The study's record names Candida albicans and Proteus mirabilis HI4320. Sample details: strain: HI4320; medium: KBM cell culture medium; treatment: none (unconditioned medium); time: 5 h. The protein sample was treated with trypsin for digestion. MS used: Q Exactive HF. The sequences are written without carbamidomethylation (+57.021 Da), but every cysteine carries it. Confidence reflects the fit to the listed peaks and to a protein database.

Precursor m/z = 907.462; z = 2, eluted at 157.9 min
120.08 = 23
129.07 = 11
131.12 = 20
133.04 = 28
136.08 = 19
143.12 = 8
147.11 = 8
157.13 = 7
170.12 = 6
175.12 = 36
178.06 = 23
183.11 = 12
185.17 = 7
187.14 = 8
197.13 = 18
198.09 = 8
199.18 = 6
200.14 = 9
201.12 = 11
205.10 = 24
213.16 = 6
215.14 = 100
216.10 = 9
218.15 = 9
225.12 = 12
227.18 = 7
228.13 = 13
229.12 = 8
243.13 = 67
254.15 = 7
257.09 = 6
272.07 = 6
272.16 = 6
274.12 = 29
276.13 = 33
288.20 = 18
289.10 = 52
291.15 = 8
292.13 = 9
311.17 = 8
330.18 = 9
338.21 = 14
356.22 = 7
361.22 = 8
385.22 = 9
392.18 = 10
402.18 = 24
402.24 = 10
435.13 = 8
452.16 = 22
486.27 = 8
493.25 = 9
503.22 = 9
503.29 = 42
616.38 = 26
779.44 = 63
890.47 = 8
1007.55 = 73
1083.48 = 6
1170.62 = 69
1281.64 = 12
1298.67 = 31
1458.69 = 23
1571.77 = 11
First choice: EILCQYVEYITNIR
Match confidence: high, 99%
Mods: only the fixed ones | Formula: C81H128N20O25S | Calculated monoisotopic mass: 1812.9080 Da | Protein: ribonucleoside-diphosphate reductase (nrdB, B4EZ32) | Protein positions: 303-316 | Species: Proteus mirabilis | Residues whose order the peaks leave open: E1-I2, V7-E8
Peak identities:
* 215.14 = a2
* 1007.55 = y8
* 1170.62 = y9
* 243.13 = b2
* 779.44 = y6
* 289.10 = int(CQ)
* 503.29 = y4
* 175.12 = y1
* 1298.67 = y10
* 274.12 = int(LC)
* 133.04 = Imm-C(cam)
* 616.38 = y5
* 402.18 = int(LCQ)
* 1458.69 = y11
* 452.16 = int(CQY)
* 136.08 = Imm-Y
* 288.20 = y2
* 338.21 = b3-H2O
* 228.13 = int(NI)
* 225.12 = b2-H2O
* 1281.64 = y10-NH3
* 201.12 = int(VE-CO)
* 1571.77 = y12
* 402.24 = y3
* 392.18 = int(YVE)
* 385.22 = y3-NH3
* 292.13 = int(QY)
* 200.14 = int(NI-CO)
* 216.10 = int(TN)
* 229.12 = int(VE)
* 486.27 = y4-NH3
* 198.09 = int(TN-H2O)
* 890.47 = y7-H2O
* 356.22 = b3
* 227.18 = int(IL)
* 199.18 = int(IL-CO)